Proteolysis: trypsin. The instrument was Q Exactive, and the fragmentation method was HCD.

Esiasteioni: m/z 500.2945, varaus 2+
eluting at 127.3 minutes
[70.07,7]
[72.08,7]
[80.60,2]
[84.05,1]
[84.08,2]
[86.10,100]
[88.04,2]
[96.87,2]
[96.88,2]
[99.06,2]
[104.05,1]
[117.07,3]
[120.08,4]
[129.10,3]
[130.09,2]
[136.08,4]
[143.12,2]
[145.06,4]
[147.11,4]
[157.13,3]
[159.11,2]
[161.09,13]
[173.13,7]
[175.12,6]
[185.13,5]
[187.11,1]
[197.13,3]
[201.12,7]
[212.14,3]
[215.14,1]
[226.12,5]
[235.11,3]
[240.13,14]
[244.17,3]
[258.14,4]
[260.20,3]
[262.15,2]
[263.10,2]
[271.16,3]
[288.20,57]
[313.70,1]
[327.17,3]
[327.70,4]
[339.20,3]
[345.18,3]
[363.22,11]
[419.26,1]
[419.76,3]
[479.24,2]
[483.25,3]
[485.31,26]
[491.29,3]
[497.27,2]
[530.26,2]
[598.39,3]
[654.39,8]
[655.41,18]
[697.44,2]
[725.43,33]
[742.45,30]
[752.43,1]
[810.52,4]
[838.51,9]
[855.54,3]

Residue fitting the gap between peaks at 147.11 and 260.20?
The interval measures 113.09 and matches leucine or isoleucine (L/I), residue mass 113.08.

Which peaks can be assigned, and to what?
147.11	y1 +K
260.20	y2 +L
485.31	y4 +PQ
598.39	y5 +L
655.41	y6 +G
742.45	y7 +S
855.54	y8 +L
145.06	b2 +GS
258.14	b3 +L
345.18	b4 +S
129.10	y1-H2O
130.09	y1-NH3
419.26	y8-H2O++
240.13	b3-H2O
327.17	b4-H2O
497.27	b6-H2O
117.07	a2
491.29	parent-H2O++
173.13	internal SL-CO
201.12	internal SL
226.12	internal PQ
339.20	internal LPQ
70.07	immonium P
84.05	immonium Q-NH3
84.08	immonium K-NH3
86.10	immonium L/I

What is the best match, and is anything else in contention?
1. GSLSGLPQLK, probability 0.99

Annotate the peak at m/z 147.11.
You are looking at y1 at m/z 147.11, which corresponds to the last residue (K), charge 1+.

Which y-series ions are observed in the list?
y1, y2, y4, y5, y6, y7 and y8.

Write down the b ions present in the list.
b2, b3 and b4.

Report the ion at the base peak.
The peak at m/z 86.10 belongs to immonium L/I, i.e. the immonium ion of leucine or isoleucine.